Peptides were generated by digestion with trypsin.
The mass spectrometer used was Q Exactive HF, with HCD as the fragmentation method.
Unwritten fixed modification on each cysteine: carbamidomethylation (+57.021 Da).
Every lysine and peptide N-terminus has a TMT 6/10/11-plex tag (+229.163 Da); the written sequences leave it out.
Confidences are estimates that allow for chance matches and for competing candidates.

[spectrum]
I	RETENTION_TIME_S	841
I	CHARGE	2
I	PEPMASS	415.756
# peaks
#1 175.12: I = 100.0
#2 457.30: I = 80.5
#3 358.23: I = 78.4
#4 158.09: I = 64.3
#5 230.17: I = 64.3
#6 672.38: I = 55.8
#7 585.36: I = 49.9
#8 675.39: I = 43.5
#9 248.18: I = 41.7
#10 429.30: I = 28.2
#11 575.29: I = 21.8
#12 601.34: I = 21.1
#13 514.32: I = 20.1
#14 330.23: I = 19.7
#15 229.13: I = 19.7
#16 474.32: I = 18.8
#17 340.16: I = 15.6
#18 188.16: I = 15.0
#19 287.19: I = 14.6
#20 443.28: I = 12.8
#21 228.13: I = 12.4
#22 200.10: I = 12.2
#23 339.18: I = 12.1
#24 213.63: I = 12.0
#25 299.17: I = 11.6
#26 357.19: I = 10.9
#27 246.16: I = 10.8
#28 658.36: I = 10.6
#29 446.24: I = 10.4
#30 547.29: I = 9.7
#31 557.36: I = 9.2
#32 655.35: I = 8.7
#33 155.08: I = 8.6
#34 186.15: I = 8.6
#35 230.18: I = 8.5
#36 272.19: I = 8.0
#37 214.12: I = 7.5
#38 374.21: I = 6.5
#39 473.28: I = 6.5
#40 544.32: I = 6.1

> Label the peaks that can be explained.
175.12 y1 +R, 246.16 y2 +A, 443.28 b3 +AAA, 514.32 b4 +A, 585.36 b5 +A, 158.09 y1-17, 229.13 y2-17, 557.36 a5, 214.12 int AAA, 230.17 tag ion

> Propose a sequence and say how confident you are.
1. AAAAAAR (prob. 0.98)